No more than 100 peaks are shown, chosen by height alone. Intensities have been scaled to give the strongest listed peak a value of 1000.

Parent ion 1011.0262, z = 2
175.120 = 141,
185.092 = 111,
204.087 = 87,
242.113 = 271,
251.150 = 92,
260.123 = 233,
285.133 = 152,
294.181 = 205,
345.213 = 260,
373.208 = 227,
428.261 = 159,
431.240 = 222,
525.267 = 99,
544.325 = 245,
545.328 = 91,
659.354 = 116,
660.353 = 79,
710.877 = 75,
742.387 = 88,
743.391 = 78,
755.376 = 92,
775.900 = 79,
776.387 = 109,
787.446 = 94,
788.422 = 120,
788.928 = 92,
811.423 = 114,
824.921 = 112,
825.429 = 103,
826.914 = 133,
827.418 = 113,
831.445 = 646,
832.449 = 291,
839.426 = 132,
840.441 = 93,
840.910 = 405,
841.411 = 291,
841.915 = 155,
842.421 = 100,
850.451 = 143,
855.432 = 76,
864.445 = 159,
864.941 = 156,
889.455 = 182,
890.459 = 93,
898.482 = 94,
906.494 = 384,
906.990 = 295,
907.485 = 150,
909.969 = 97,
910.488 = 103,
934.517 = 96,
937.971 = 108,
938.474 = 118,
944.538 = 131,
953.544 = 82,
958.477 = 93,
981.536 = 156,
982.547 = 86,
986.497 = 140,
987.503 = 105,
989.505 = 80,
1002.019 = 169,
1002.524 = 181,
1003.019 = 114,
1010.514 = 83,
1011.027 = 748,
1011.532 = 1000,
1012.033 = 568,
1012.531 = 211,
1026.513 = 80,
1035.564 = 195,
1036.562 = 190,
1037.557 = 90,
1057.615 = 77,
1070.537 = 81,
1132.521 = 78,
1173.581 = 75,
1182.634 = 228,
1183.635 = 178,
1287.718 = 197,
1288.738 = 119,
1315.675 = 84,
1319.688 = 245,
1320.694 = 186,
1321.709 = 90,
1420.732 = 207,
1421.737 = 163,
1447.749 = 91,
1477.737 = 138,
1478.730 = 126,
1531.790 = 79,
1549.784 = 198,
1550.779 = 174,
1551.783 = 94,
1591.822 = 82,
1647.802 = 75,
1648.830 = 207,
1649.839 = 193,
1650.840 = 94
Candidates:
1. TTGIVETHFTFKDLHFK (very high)
Mods: none
Chemical formula: C95H141N23O26
Monoisotopic mass: 2020.0418 Da
Intensity explained: 60%
Residues the ladder does not order: none
Assignments: 185.09 -> b2-H2O; 242.11 -> b3-H2O; 251.15 -> LH internal; 260.12 -> b3; 285.13 -> HF internal; 294.18 -> y2; 345.21 -> a4; 373.21 -> b4; 431.24 -> y3; 544.33 -> y4; 545.33 -> y4 M+1; 659.35 -> y5; 660.35 -> y5 M+1; 710.88 -> y11^2+; 787.45 -> y6; 824.92 -> y13^2+; 825.43 -> y13^2+ M+1; 839.43 -> b8; 855.43 -> b15-H2O^2+; 864.45 -> b15^2+; 864.94 -> b15^2+ M+1; 909.97 -> y15^2+; 934.52 -> y7; 937.97 -> b16^2+; 938.47 -> b16^2+ M+1; 986.50 -> b9; 987.50 -> b9 M+1; 1002.02 -> prec-H2O^2+; 1002.52 -> prec-H2O^2+ M+1; 1003.02 -> prec-H2O^2+ M+2; 1011.03 -> prec^2+; 1011.53 -> prec^2+ M+1; 1012.03 -> prec^2+ M+2; 1012.53 -> prec^2+ M+3; 1035.56 -> y8; 1036.56 -> y8 M+1; 1037.56 -> y8 M+2; 1182.63 -> y9; 1183.64 -> y9 M+1; 1319.69 -> y10; 1320.69 -> y10 M+1; 1321.71 -> y10 M+2; 1420.73 -> y11; 1421.74 -> y11 M+1; 1477.74 -> b13; 1478.73 -> b13 M+1; 1531.79 -> y12-H2O; 1549.78 -> y12; 1550.78 -> y12 M+1; 1551.78 -> y12 M+2; 1648.83 -> y13; 1649.84 -> y13 M+1; 1650.84 -> y13 M+2

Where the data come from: This sample is of Homo sapiens origin. The study asks which proteins human primary monocyte-derived macrophages secrete in extracellular vesicles during influenza A virus infection. Vesicles were isolated from macrophage culture supernatants and analysed by LC-MS/MS. Conditions of this sample: material: extracellular vesicles from monocyte-derived macrophages. The enzyme used for digestion was trypsin. Fragmented using HCD.